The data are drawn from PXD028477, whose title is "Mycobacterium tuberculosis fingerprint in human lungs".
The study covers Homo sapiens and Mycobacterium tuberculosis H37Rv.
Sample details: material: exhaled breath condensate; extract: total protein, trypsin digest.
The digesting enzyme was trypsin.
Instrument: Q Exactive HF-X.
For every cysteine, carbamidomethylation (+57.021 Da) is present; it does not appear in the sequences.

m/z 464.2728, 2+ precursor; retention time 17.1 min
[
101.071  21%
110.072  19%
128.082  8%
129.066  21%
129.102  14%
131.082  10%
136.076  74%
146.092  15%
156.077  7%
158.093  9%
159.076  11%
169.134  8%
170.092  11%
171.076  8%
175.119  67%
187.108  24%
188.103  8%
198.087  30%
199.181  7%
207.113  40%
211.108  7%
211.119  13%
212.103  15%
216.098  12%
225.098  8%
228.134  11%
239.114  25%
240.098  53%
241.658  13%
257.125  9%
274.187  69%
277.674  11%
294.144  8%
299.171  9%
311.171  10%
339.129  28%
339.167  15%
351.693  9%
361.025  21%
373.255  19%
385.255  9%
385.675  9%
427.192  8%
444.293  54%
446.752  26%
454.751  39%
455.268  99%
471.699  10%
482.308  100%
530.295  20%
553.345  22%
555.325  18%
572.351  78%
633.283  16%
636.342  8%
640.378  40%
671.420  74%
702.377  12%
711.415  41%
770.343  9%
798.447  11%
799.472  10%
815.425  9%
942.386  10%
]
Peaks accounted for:
101.071,a_1
158.093,y_1-NH3
175.119,y_1
228.134,int. QV
239.114,b_2-H2O
240.098,b_2-NH3
257.125,b_2
274.187,y_2
299.171,int. VQA
339.167,b_3-NH3
373.255,y_3
444.293,y_4
455.268,prec-H2O++
555.325,y_5-NH3
572.351,y_5
636.342,b_6-H2O
671.420,y_6
799.472,y_7
Top hit: QQVQAVVR (prob. 99%)
Mods: none
Molecular formula: C39H70N14O12
Calculated mass: 926.5298 Da
Precursor mass error: +1.4 ppm
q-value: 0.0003
Protein match: Probable membrane protein (Rv0686, I6XVZ6)
Residues: 208-215
Order taken from the database: none
Likely interfering peptide: QSASAPPLR/2 at m/z 463.76, with b_2 216.098, y_3 385.255, y_4 482.308, y_5 553.345, y_6 640.378, y_7 711.415, y_8 798.447